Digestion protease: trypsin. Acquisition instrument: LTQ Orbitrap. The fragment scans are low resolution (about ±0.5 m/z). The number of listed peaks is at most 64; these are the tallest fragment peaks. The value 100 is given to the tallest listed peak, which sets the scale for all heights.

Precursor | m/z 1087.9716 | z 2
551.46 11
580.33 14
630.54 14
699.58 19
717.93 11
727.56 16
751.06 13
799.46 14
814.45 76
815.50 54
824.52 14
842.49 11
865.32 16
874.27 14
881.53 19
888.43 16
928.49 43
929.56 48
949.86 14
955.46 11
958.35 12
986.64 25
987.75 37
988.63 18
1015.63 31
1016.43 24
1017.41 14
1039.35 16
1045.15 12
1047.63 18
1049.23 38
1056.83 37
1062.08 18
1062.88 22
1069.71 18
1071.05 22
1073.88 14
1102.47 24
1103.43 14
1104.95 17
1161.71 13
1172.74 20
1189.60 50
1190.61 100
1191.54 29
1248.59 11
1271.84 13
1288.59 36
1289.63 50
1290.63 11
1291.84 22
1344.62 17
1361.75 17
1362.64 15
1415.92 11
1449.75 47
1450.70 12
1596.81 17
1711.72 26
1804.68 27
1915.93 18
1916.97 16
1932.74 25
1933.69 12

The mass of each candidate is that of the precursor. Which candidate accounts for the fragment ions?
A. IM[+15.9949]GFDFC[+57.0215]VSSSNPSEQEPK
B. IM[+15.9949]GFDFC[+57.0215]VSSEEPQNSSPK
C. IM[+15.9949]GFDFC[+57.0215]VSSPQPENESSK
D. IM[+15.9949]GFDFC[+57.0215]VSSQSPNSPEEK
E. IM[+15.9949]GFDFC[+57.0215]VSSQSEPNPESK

IM[+15.9949]GFDFC[+57.0215]VSSSNPSEQEPK, listed as A. Matched b and y fragment ions: 15 for A, 12 for B, 11 for C, 11 for D and 11 for E.

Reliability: 99%
Annotated peaks:
| m/z | ion |
|---|---|
| 814.45 | y7 |
| 1189.60 | y11 |
| 929.56 | y16^2 |
| 928.49 | y8 |
| 1288.59 | y12 |
| 1015.63 | y9 |
| 986.64 | b8 |
| 1016.43 | y9 iso1 |
| 1102.47 | y10 |
| 1361.75 | b12 |
| 1344.62 | b12-NH3 |
| 727.56 | b6 |
| 1362.64 | b12 iso1 |
| 580.33 | b5 |
| 630.54 | y5 |
| 1103.43 | y10 iso1 |
| 958.35 | a8 or y17^2 |